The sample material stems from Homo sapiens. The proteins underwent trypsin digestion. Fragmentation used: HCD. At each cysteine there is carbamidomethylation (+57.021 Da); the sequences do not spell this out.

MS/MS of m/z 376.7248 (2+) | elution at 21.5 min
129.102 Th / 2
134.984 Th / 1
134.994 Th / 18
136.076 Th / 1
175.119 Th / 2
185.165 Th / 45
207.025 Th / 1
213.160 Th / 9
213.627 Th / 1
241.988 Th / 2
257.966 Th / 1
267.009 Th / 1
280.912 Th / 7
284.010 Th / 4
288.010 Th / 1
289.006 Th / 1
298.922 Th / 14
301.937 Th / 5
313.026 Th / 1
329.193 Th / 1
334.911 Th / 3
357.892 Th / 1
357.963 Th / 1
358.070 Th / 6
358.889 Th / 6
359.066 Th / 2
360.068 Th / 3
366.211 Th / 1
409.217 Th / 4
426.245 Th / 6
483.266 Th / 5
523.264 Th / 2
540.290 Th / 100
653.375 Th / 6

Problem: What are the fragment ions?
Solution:
  175.119 y1
  329.193 y3
  426.245 y4
  213.627 y4++
  483.266 y5
  540.290 y6
  653.375 y7
  213.160 b2
  409.217 y4-NH3
  523.264 y6-NH3
  185.165 a2

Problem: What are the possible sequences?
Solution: VIGGPPGR
Estimated probability: 99%

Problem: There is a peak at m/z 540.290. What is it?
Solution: The peak at m/z 540.290 comes from y6, that is, the last 6 residues (GGPPGR), charge 1+.